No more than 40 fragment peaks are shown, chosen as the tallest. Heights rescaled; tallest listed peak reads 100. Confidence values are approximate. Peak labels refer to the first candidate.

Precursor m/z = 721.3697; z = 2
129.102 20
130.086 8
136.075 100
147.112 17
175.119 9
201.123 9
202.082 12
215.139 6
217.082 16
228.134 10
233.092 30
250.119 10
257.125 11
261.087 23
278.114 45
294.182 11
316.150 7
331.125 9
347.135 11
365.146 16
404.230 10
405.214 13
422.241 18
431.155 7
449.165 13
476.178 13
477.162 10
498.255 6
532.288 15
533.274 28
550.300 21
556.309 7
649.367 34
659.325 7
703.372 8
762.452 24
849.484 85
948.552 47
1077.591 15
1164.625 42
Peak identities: 147.112 -> y1 +K, 294.182 -> y2 +F, 422.241 -> y3 +Q, 550.300 -> y4 +Q, 649.367 -> y5 +V, 762.452 -> y6 +L, 849.484 -> y7 +S, 948.552 -> y8 +V, 1077.591 -> y9 +E, 1164.625 -> y10 +S, 278.114 -> b2 +YN, 365.146 -> b3 +S, 129.102 -> y1-H2O, 130.086 -> y1-NH3, 404.230 -> y3-H2O, 405.214 -> y3-NH3, 532.288 -> y4-H2O, 533.274 -> y4-NH3, 261.087 -> b2-NH3, 347.135 -> b3-H2O, 476.178 -> b4-H2O, 477.162 -> b4-NH3, 250.119 -> a2, 201.123 -> int(SL), 202.082 -> int(NS), 217.082 -> int(SE), 228.134 -> int(VQ), 257.125 -> int(QQ), 316.150 -> int(SEV), 331.125 -> int(NSE), 136.075 -> imm Y
Hits:
  YNSEVSLVQQFK, 99%
Modified residues: none
Monoisotopic mass: 1440.7249 Da
Intensity explained: 89%
Bond coverage: 10 of 11
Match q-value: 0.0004
Order taken from the database: Y1-N2

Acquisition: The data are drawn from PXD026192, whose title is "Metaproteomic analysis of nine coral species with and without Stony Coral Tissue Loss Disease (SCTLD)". Sample details: organism: Pseudodiploria strigosa; material: coral nubbin (tissue with skeleton). enzyme=trypsin. Tandem mass spectra were obtained on Orbitrap Fusion Lumos.